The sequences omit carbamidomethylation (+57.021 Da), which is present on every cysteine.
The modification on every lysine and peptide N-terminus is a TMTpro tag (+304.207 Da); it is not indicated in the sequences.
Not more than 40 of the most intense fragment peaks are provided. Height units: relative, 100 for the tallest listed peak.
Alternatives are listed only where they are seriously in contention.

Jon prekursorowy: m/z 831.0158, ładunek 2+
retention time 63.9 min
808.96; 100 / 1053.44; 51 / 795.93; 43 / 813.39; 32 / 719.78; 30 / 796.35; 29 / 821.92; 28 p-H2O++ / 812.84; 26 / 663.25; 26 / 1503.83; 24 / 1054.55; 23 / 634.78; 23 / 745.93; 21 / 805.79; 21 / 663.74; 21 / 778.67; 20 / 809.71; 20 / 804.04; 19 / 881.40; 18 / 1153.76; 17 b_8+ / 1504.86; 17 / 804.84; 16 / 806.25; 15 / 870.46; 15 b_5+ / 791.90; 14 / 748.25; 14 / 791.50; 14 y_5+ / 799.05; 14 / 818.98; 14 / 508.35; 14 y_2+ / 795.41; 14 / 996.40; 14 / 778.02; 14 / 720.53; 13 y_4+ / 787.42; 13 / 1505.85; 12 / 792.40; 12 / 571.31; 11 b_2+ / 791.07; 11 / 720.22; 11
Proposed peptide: HEVTVALVGK - 0.90
Mods: only the fixed ones
Chemical formula: C63[13C]14H131N15[15N]4O20
Backbone bonds with an ion: 4 of 9
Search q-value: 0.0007
Taxon: Streptomyces formicae
Measured neutral mass: 1660.017 Da

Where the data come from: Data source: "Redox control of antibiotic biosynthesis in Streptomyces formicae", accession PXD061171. Source species: Streptomyces formicae. The sample: material: whole-cell biomass; medium: SFM agar; time: 5 days growth. Proteins were proteolysed with trypsin. Instrument: Orbitrap Eclipse, CID. Low-resolution MS/MS; allow 0.5 m/z on fragment masses.